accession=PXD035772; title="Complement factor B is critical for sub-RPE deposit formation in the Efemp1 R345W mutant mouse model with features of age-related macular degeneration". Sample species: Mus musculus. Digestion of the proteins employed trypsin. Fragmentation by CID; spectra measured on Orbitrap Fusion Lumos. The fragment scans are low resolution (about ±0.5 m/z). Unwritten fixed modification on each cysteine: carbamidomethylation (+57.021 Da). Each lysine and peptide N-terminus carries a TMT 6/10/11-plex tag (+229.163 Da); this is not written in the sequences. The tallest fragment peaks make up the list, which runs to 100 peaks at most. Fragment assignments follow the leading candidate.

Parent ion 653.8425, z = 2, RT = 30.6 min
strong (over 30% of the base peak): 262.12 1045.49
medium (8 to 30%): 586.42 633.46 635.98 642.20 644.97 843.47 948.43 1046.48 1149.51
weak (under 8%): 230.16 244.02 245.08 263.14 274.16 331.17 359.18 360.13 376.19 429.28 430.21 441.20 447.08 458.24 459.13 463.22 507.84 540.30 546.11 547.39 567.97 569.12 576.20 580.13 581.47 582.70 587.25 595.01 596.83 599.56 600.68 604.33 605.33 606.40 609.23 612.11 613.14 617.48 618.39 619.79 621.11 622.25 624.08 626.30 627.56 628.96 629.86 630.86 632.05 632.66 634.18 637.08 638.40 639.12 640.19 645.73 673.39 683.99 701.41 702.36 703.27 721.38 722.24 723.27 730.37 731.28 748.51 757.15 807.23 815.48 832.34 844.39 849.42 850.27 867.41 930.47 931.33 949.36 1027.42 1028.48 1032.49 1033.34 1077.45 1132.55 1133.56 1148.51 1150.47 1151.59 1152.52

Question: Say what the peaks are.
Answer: 1045.49 = b8 | 262.12 = y2 | 1046.48 = b8+i | 644.97 = parent-18^2 | 843.47 = b6 | 948.43 = y9 | 586.42 = b3 | 849.42 = y8 | 1132.55 = b9 | 702.36 = a5 | 458.24 = b2 | 673.39 = b4 | 730.37 = b5 | 949.36 = y9+i | 721.38 = y7 | 245.08 = y2-17 | 331.17 = a1 | 815.48 = a6 | 1027.42 = b8-18 | 587.25 = b3+i | 430.21 = a2 | 832.34 = y8-17 | 722.24 = y7+i | 844.39 = b6+i | 459.13 = b2+i | 850.27 = y8+i | 1133.56 = b9+i | 731.28 = b5+i

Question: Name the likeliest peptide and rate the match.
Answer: EVQSGLSDSR (99%)